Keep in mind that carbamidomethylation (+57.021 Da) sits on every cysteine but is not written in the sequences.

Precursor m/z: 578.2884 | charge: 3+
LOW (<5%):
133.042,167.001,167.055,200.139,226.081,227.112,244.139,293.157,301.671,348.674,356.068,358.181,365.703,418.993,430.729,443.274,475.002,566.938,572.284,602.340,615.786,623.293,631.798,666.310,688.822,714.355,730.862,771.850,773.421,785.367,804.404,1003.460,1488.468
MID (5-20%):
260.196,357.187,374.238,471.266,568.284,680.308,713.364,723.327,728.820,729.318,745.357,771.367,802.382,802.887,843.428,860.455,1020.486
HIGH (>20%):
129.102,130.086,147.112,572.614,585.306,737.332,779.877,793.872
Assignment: SRNLNQCSNRENIK
ID confidence: 99%
Other contenders: none close
Modifications: only the fixed ones | Monoisotopic mass: 1731.8435 Da | Error: -0.1 ppm | Intensity explained: 72% | Source protein: Apolipophorins (100120378, A0A7M7G5E8) | Species: Nasonia vitripennis | Neutral mass: 1731.843 Da
Matched peaks: 147.112 (y1), 260.196 (y2), 374.238 (y3), 773.421 (y6), 860.455 (y7), 430.729 (y7^2+), 1020.486 (y8), 631.798 (y10^2+), 745.357 (y12^2+), 244.139 (b2), 358.181 (b3), 471.266 (b4), 585.306 (b5), 293.157 (b5^2+), 713.364 (b6), 357.187 (b6^2+), 615.786 (b10^2+), 680.308 (b11^2+), 737.332 (b12^2+), 793.872 (b13^2+), 129.102 (y1-H2O), 130.086 (y1-NH3), 843.428 (y7-NH3), 1003.460 (y8-NH3), 227.112 (b2-NH3), 568.284 (b5-NH3), 348.674 (b6-NH3^2+), 728.820 (b12-NH3^2+), 785.367 (b13-NH3^2+), 443.274 (a4), 572.284 (prec-H2O^3+), 572.614 (prec-NH3^3+), 133.042 (imm(C(cam))), 729.318 (b12-NH3^2+ 13C)

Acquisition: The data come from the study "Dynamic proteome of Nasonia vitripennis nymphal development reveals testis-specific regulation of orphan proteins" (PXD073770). Sampled organism(s): Nasonia vitripennis. The peptides result from digestion with trypsin. For these measurements the instrument was Q Exactive HF.